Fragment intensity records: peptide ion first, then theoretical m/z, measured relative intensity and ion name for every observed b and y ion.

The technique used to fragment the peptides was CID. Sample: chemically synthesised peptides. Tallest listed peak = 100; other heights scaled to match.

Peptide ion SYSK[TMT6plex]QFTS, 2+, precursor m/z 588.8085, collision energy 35
207.098   7 <y2+>
251.103   4 <b2+>
338.135   2 <b3+>
348.200   1 <b4++>
354.166   7 <y3+>
412.229   5 <b5++>
420.245   2 <y5++>
463.761   19 <y6++>
482.225   9 <y4+>
485.763   47 <b6++>
536.287   100 <b7++>
545.293   14 <y7++>
695.393   20 <b4+>
823.451   28 <b5+>
839.482   5 <y5+>
926.514   15 <y6+>
970.520   28 <b6+>

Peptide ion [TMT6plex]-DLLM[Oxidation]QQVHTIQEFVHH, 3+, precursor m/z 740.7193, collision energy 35
293.136   5 <y2+>
345.197   13 <b1+>
392.204   3 <y3+>
398.690   3 <y6++>
458.281   3 <b2+>
505.756   3 <y8++>
539.273   11 <y4+>
571.365   24 <b3+>
574.286   16 <y9++>
605.826   16 <b8++>
656.350   24 <b9++>
668.315   29 <y5+>
687.849   39 <y11++>
712.892   100 <b10++>
718.401   47 <b4+>
776.921   18 <b11++>
796.374   11 <y6+>
825.396   5 <y13++>
841.443   16 <b12++>
846.459   5 <b5+>
881.938   8 <y14++>
909.458   13 <y7+>
914.977   29 <b13++>
938.480   8 <y15++>
964.511   79 <b14++>
974.518   13 <b6+>
1010.505   26 <y8+>
1033.041   53 <b15++>
1073.586   18 <b7+>
1147.564   13 <y9+>

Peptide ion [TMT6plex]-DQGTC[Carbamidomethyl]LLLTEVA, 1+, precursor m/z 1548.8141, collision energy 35
473.256   2 <b2+>
631.325   1 <b4+>
791.356   15 <b5+>
904.440   29 <b6+>
1017.524   57 <b7+>
1130.608   63 <b8+>
1231.655   26 <b9+>
1360.698   70 <b10+>
1459.766   100 <b11+>

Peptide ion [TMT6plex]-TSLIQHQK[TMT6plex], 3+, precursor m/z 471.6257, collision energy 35
252.671   4 <y2++>
321.200   55 <y3++>
331.218   2 <b1+>
376.276   100 <y1+>
385.230   6 <y4++>
418.250   18 <b2+>
441.772   44 <y5++>
455.271   56 <b6++>
498.314   2 <y6++>
504.334   56 <y2+>
519.301   45 <b7++>
531.334   13 <b3+>
541.830   3 <y7++>
641.393   32 <y3+>
644.418   46 <b4+>
769.452   4 <y4+>
772.477   31 <b5+>
909.536   2 <b6+>

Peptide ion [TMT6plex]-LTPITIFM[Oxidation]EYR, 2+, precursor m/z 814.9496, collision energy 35
338.182   70 <y2+>
343.254   69 <b1+>
444.302   96 <b2+>
467.225   3 <y3+>
654.439   25 <b4+>
755.486   31 <b5+>
761.329   90 <y5+>
868.570   34 <b6+>
874.413   7 <y6+>
975.460   14 <y7+>
1015.639   24 <b7+>
1088.544   3 <y8+>
1162.674   7 <b8+>
1185.597   100 <y9+>
1286.645   53 <y10+>
1291.717   40 <b9+>
1454.780   12 <b10+>

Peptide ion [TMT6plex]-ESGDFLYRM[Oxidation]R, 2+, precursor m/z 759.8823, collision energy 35
322.154   1 <y2+>
359.213   11 <b1+>
377.705   2 <y5++>
446.245   2 <b2+>
451.239   3 <y6++>
503.266   3 <b3+>
580.779   22 <y9++>
599.309   3 <b8++>
618.293   100 <b4+>
641.319   10 <y4+>
672.826   11 <b9++>
765.362   1 <b5+>
878.446   3 <b6+>
901.471   51 <y6+>
1016.498   1 <y7+>
1041.509   2 <b7+>
1160.552   6 <y9+>
1197.610   4 <b8+>
1344.646   4 <b9+>

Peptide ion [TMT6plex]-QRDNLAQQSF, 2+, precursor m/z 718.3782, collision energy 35
253.118   3 <y2+>
358.229   3 <b1+>
381.177   3 <y3+>
428.746   7 <b5++>
464.264   67 <b6++>
509.235   3 <y4+>
514.330   17 <b2+>
528.293   33 <b7++>
539.767   3 <y9++>
580.273   3 <y5+>
592.323   90 <b8++>
629.357   50 <b3+>
635.839   100 <b9++>
693.357   7 <y6+>
743.400   3 <b4+>
807.400   7 <y7+>
856.484   10 <b5+>
927.521   20 <b6+>
1055.579   20 <b7+>
1078.528   3 <y9+>
1183.638   7 <b8+>

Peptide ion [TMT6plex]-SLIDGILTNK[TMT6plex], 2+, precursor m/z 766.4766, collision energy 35
317.202   9 <b1+>
376.276   8 <y1+>
430.286   18 <b2+>
490.319   10 <y2+>
543.370   16 <b3+>
591.366   21 <y3+>
658.397   100 <b4+>
704.450   28 <y4+>
715.419   11 <b5+>
817.534   4 <y5+>
828.503   19 <b6+>
874.556   89 <y6+>
941.587   13 <b7+>
989.583   23 <y7+>
1042.635   4 <b8+>
1102.667   12 <y8+>
1156.677   3 <b9+>
1215.751   5 <y9+>

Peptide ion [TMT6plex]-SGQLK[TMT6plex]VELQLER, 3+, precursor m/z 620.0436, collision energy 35
175.119   2 <y1+>
317.202   6 <b1+>
417.246   4 <y3+>
486.816   38 <b5++>
502.282   11 <b3+>
536.350   26 <b6++>
545.304   6 <y4+>
600.871   64 <b7++>
657.413   28 <b8++>
658.388   38 <y5+>
678.924   8 <y9++>
721.443   100 <b9++>
742.954   8 <y10++>
771.464   19 <y11++>
777.985   38 <b10++>
787.431   11 <y6+>
842.506   77 <b11++>
886.499   11 <y7+>

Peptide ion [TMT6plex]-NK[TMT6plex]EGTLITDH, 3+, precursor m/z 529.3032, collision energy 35
156.077   4 <y1+>
271.104   3 <y2+>
372.151   3 <y3+>
415.760   4 <b3++>
485.235   2 <y4+>
494.795   6 <b5++>
551.337   16 <b6++>
607.879   20 <b7++>
658.403   12 <b8++>
715.916   100 <b9++>

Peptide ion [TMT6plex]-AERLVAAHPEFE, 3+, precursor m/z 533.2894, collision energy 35
293.679   1 <b3++>
295.129   16 <y2+>
350.221   1 <b4++>
399.755   1 <b5++>
400.682   1 <y7++>
430.250   2 <b2+>
435.274   100 <b6++>
470.793   13 <b7++>
506.759   1 <y9++>
521.224   33 <y4+>
539.322   56 <b8++>
584.809   2 <y10++>
587.848   3 <b9++>
652.370   73 <b10++>
658.283   4 <y5+>
725.904   7 <b11++>
798.503   1 <b5+>
869.541   1 <b6+>
940.578   8 <b7+>

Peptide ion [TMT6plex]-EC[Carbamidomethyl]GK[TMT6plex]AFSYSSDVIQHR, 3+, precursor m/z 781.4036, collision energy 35
312.178   1 <y2+>
359.213   5 <b1+>
440.236   3 <y3+>
467.265   5 <b4++>
502.784   9 <b5++>
519.243   22 <b2+>
553.320   7 <y4+>
576.265   16 <b3+>
596.291   2 <y10++>
619.834   11 <b7++>
652.389   33 <y5+>
701.365   11 <b8++>
705.344   10 <y12++>
744.881   19 <b9++>
767.416   12 <y6+>
788.398   1 <b10++>
845.911   100 <b11++>
854.448   8 <y7+>
883.973   3 <y13++>
895.445   27 <b12++>
912.484   6 <y14++>
933.523   4 <b4+>
941.480   10 <y8+>
951.987   10 <b13++>
992.499   20 <y15++>
1004.560   4 <b5+>
1016.017   32 <b14++>
1084.546   20 <b15++>
1104.543   7 <y9+>
1151.628   1 <b6+>
1191.575   6 <y10+>
1238.660   1 <b7+>
1338.644   3 <y11+>
1409.681   2 <y12+>
1902.967   1 <b13+>

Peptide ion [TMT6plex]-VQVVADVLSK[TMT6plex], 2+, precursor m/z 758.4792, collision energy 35
329.239   31 <b1+>
376.276   28 <y1+>
457.297   47 <b2+>
463.308   39 <y2+>
530.334   1 <y8++>
556.366   51 <b3+>
576.392   35 <y3+>
655.434   53 <b4+>
675.460   100 <y4+>
726.471   36 <b5+>
790.487   32 <y5+>
841.498   96 <b6+>
861.524   60 <y6+>
940.567   30 <b7+>
960.593   58 <y7+>
1053.651   25 <b8+>
1059.661   33 <y8+>
1140.683   12 <b9+>
1187.720   40 <y9+>

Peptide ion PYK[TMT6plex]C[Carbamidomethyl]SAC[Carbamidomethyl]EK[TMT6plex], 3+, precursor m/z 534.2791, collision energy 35
261.123   6 <b2+>
309.694   33 <b3++>
333.178   12 <y3++>
368.697   2 <y4++>
376.276   58 <y1+>
389.710   27 <b4++>
412.213   3 <y5++>
433.226   22 <b5++>
468.744   33 <b6++>
492.228   18 <y6++>
505.318   66 <y2+>
548.759   8 <b7++>
613.281   18 <b8++>
618.381   44 <b3+>
665.349   100 <y3+>
670.857   88 <y7++>
736.386   53 <y4+>
752.389   22 <y8++>
778.412   6 <b4+>
823.418   22 <y5+>
865.444   2 <b5+>
936.481   6 <b6+>
983.449   4 <y6+>